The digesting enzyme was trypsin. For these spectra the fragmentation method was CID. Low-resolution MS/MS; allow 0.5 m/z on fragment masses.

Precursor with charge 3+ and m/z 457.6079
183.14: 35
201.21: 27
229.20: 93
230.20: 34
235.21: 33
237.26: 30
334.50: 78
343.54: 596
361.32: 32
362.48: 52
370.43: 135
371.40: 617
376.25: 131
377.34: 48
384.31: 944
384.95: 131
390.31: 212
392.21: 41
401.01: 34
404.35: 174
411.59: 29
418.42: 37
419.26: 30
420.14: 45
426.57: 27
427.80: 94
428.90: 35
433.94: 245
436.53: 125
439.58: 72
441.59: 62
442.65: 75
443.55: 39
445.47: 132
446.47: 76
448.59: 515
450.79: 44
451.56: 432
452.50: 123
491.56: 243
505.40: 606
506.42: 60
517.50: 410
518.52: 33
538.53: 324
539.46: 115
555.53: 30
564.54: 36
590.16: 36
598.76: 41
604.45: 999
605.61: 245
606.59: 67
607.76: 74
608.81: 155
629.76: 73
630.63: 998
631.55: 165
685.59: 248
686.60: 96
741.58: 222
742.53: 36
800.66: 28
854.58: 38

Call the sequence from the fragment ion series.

Precursor (3+) at m/z 457.6079: neutral mass 1369.802 Da.

y ladder (C-terminus first), start = water + proton (19.018):
y ion 390.31: +371.29 = a gap of unknown composition
y ion 505.40: +115.09 = D
y ion 604.45: +99.05 = V
y ion 741.58: +137.13 = H
y ion 854.58: +113.00 = L/I
From the final y ion to the whole peptide (MH+): 516.23 = a gap, perhaps D + P, or L/I + V, after taking off the terminal +304.21

b ions: N-terminus first, starting mass one proton (1.007):
b1 404.35: +403.34 = V with the terminal +304.21
b2 517.50: +113.15 = L/I
b3 630.63: +113.13 = L/I

Partial sequence: (+304.21)-VLLHVD[371.29 Da]. L is written for L/I.

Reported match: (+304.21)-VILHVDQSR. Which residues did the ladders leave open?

- QSR: calculated 371.192, observed 371.29
The whole peptide comes to 1369.800 Da, against 1369.802 measured.

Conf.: high
Explained peaks:
371.40 → y6++
384.31 → b4++
390.31 → y3
404.35 → b1
427.80 → y7++
433.94 → b5++
491.56 → b6++
505.40 → y4
506.42 → y4 isotope
517.50 → b2
518.52 → b2 isotope
555.53 → b7++
604.45 → y5
605.61 → y5 isotope
630.63 → b3
631.55 → b3 isotope
741.58 → y6
742.53 → y6 isotope
854.58 → y7